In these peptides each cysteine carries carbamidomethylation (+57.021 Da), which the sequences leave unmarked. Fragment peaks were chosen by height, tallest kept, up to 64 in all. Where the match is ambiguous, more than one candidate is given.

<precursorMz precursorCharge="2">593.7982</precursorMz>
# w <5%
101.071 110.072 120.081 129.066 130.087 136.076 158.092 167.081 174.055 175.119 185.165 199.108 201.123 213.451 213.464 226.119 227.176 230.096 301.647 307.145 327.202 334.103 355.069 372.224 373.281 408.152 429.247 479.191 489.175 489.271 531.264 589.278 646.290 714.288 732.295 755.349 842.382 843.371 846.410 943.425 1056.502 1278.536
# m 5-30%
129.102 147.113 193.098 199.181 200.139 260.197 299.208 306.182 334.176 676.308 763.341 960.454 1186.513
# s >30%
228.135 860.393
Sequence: GGLVPSSCGPQK (0.99)
PTMs: only the fixed ones | Monoisotopic mass: 1185.5812 Da | Error: +0.5 ppm | Intensity explained: 60% | Bonds covered: 8 of 11
Peak annotations:
mz,ion
147.113,y1 +K
372.224,y3 +PQ
429.247,y4 +G
589.278,y5 +C
676.308,y6 +S
763.341,y7 +S
860.393,y8 +P
228.135,b3 +GGL
327.202,b4 +V
129.102,y1-H2O
130.087,y1-NH3
842.382,y8-H2O
843.371,y8-NH3
200.139,a3
299.208,a4
226.119,int PQ
489.175,int PSSCG
101.071,Imm-Q

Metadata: Species: Xenopus laevis. Experimental condition: material: calvaria bone (frontoparietal); time: stage NF60 (metamorphic tadpole). The enzyme used for digestion was trypsin. Acquisition was done on Q Exactive HF-X. Fragment m/z values are singly charged equivalents where a charge could be assigned, and as recorded otherwise.